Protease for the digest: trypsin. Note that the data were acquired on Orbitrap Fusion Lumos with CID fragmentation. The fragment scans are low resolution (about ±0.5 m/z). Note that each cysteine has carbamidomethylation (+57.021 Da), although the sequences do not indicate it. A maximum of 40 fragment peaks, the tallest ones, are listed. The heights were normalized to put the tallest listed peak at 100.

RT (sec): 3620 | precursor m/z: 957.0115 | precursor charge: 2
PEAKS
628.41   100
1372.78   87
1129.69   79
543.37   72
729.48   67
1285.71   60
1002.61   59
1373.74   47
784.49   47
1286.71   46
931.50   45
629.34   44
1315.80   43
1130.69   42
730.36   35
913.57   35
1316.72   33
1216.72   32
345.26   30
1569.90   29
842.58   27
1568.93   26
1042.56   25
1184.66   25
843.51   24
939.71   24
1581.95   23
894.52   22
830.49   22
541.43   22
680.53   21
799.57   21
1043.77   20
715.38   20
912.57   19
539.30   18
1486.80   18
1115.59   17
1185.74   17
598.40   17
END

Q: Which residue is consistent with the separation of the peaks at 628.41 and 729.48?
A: The distance between the peaks is 101.07, which fits the residue mass of threonine (T), 101.05.

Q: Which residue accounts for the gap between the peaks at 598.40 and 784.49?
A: Taking the difference yields 186.09, in agreement with tryptophan (W), residue mass 186.08.

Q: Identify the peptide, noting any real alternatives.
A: AKDLLGWSAELTPADGIR
Assignment confidence: near certain

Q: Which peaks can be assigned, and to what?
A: 345.26 (y3) | 541.43 (b5) | 598.40 (b6) | 628.41 (y6) | 629.34 (y6 isotope) | 729.48 (y7) | 730.36 (y7 isotope) | 784.49 (b7) | 842.58 (y8) | 912.57 (y17-H2O++) | 1042.56 (y10) | 1129.69 (y11) | 1130.69 (y11 isotope) | 1184.66 (b11) | 1185.74 (b11 isotope) | 1285.71 (b12) | 1286.71 (b12 isotope) | 1315.80 (y12) | 1316.72 (y12 isotope) | 1372.78 (y13) | 1373.74 (y13 isotope) | 1568.93 (b15) | 1569.90 (b15 isotope) | 1581.95 (y15-NH3)

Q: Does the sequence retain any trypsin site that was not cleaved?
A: No cut occurred after K2, so the count is 1.